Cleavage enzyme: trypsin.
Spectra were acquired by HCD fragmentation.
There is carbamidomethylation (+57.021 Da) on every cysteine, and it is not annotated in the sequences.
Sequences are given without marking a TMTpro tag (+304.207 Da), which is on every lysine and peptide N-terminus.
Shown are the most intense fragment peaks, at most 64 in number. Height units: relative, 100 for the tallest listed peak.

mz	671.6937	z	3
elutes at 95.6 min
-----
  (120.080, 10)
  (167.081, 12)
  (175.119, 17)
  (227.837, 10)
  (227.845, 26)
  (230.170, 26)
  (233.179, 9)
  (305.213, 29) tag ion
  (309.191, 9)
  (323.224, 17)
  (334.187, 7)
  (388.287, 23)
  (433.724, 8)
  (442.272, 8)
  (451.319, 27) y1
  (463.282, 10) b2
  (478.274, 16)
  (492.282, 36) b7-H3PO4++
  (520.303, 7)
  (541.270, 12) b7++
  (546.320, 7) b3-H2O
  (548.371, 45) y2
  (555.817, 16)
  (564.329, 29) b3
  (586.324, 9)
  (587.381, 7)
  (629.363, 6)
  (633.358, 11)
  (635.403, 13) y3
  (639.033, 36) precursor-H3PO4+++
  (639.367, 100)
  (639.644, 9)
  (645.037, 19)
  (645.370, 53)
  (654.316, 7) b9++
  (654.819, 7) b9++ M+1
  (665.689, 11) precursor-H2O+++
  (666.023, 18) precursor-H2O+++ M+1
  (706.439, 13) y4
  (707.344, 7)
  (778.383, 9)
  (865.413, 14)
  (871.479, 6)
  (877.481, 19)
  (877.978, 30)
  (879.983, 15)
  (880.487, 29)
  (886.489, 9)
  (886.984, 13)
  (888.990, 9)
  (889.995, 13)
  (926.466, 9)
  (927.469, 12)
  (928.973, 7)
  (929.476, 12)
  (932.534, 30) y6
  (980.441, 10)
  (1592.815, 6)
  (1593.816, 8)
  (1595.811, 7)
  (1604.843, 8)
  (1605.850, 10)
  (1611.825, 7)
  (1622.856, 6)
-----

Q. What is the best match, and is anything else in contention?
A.
1. GTTPPRS(ph)PEASPK	99%

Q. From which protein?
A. Junctophilin-1 (JPH1, Q9HDC5), residues 459 to 471.

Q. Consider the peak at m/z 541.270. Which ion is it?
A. The peak at m/z 541.270 comes from b7++, that is, the first 7 residues (GTTPPRS), charge 2+.

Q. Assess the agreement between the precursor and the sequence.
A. The mass error is +0.2 ppm, as the calculated m/z is 671.6936.

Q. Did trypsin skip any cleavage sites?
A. Missed sites: 1, after R6.